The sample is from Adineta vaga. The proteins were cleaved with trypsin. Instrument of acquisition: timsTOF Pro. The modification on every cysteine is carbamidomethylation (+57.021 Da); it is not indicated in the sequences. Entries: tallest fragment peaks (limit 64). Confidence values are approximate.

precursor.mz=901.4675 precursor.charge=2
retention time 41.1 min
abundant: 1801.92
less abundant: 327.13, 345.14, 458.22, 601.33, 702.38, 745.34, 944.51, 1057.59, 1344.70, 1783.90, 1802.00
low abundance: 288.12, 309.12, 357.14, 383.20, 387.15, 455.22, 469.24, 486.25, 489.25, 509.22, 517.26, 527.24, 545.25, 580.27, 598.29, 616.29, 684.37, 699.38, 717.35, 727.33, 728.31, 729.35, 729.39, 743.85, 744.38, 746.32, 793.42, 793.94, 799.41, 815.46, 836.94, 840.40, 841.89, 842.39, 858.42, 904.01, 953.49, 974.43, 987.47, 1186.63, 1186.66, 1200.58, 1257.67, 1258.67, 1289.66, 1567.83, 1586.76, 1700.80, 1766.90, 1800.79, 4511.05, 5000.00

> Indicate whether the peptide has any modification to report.
No modification to report.

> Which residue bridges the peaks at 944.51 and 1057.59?
The residue mass of leucine or isoleucine (L/I) is 113.08, which matches the gap of 113.08.

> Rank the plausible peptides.
1) ESQLSAEIELTPNDKK	confident, 99%

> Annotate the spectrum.
601.33 (y5), 702.38 (y6), 815.46 (y7), 944.51 (y8), 1057.59 (y9), 1186.63 (y10), 1257.67 (y11), 1344.70 (y12), 729.39 (y13(2+)), 793.42 (y14(2+)), 836.94 (y15(2+)), 345.14 (b3), 458.22 (b4), 545.25 (b5), 616.29 (b6), 745.34 (b7), 858.42 (b8), 987.47 (b9), 684.37 (y6-H2O), 1567.83 (y14-H2O), 327.13 (b3-H2O), 527.24 (b5-H2O), 598.29 (b6-H2O), 727.33 (b7-H2O), 728.31 (b7-NH3), 840.40 (b8-H2O), 517.26 (a5), 717.35 (a7), 1801.92 (p)